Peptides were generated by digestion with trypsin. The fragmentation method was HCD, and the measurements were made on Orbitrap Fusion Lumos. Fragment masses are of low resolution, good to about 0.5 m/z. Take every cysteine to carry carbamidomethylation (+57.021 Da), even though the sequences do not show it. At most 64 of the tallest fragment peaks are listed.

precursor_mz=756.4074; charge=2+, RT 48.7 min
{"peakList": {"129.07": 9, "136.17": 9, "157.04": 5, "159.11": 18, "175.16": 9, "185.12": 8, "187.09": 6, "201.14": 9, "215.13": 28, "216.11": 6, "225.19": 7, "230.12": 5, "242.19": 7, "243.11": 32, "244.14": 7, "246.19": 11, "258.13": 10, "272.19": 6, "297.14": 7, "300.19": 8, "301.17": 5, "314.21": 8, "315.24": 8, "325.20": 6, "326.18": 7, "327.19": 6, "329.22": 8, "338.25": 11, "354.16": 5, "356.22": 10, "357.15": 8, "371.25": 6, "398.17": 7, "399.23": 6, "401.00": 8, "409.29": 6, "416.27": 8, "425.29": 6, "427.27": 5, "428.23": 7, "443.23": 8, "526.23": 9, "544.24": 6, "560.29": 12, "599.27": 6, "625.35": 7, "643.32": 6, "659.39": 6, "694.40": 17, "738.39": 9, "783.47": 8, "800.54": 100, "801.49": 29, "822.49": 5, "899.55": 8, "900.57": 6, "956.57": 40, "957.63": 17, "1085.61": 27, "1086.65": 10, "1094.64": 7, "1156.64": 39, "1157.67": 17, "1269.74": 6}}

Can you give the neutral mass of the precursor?
1510.800 Da, calculated as (m/z − 1.00728) × 2.

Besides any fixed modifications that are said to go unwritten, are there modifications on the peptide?
None.

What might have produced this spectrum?
1. ELIAEGVPLNTEAR - 99%

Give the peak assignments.
175.16	y1
215.13	a2
225.19	b2-H2O
243.11	b2
246.19	y2
338.25	b3-H2O
356.22	b3
401.00	y7 2+
409.29	b4-H2O
427.27	b4
694.40	b7-H2O
783.47	y7-NH3
800.54	y7
801.49	y7 M+1
899.55	y8
900.57	y8 M+1
956.57	y9
957.63	y9 M+1
1085.61	y10
1086.65	y10 M+1
1156.64	y11
1157.67	y11 M+1
1269.74	y12

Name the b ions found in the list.
b2, b3 and b4.

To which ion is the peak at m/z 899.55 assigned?
The identity of the m/z 899.55 peak is y8: the last 8 residues (VPLNTEAR), charge 1+.

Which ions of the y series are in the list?
y1, y2, y7, y8, y9, y10, y11 and y12.